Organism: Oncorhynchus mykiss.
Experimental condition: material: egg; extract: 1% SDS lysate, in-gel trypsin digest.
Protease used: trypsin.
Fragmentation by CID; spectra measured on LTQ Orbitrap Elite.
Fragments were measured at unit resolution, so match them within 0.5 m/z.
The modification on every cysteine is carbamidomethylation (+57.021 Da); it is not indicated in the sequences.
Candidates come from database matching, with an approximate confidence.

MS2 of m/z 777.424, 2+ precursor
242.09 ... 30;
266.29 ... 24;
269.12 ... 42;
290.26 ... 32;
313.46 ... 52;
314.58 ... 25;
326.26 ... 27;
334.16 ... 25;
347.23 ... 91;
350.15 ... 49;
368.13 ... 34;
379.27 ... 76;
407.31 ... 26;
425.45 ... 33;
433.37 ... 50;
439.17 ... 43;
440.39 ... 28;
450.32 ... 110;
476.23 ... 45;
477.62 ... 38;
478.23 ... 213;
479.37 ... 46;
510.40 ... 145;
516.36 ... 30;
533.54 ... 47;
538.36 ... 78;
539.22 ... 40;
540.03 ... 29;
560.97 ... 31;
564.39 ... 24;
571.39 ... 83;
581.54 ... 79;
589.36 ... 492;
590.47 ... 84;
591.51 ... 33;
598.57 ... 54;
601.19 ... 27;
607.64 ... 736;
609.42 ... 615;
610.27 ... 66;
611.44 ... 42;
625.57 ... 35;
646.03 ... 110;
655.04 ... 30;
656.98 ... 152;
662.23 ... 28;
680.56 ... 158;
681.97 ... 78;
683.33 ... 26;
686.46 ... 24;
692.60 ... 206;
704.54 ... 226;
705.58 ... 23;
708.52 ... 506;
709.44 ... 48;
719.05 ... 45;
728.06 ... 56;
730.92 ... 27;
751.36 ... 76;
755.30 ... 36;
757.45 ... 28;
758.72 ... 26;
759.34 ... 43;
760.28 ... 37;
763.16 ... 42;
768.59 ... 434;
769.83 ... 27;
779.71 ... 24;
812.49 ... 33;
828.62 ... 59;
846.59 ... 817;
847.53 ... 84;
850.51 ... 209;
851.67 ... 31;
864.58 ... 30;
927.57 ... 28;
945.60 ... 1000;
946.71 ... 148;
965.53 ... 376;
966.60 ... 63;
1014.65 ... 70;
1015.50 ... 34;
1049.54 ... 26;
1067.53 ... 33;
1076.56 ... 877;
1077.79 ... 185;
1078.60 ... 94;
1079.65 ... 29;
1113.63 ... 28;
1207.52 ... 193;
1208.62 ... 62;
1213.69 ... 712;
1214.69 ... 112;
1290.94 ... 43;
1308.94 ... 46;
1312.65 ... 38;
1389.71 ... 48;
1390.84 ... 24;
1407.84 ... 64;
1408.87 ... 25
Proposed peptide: VAAVHMVAADLETVK, 99%
Elemental formula: C68H116N18O21S | Intensity explained: 77% | Backbone bonds with an ion: 11 of 14 | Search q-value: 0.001 | Specificity: one end was not made by the enzyme | Residues whose order the peaks leave open: V1-A2, T13-V14
Peak labels:
945.60  y9
1076.56  y10
846.59  y8
607.64  y11++
1213.69  y11
609.42  b6
708.52  b7
589.36  y5
768.59  precursor-H2O++
965.53  b10
704.54  y6 or b14++
478.23  b5
850.51  b9
692.60  y13++
1207.52  b12
656.98  y12++
946.71  y9 iso1
1214.69  y11 iso1
646.03  b13-H2O++
450.32  a5
347.23  y3
847.53  y8 iso1
590.47  y5 iso1
571.39  y5-H2O
610.27  b6 iso1
1407.84  b14
966.60  b10 iso1
1208.62  b12 iso1
709.44  b7 iso1
1389.71  b14-H2O
479.37  b5 iso1
476.23  y4
1312.65  y12
851.67  b9 iso1
927.57  y9-H2O
757.45  y7-H2O
1408.87  b14 iso1
686.46  y6-H2O
1390.84  b14-H2O iso1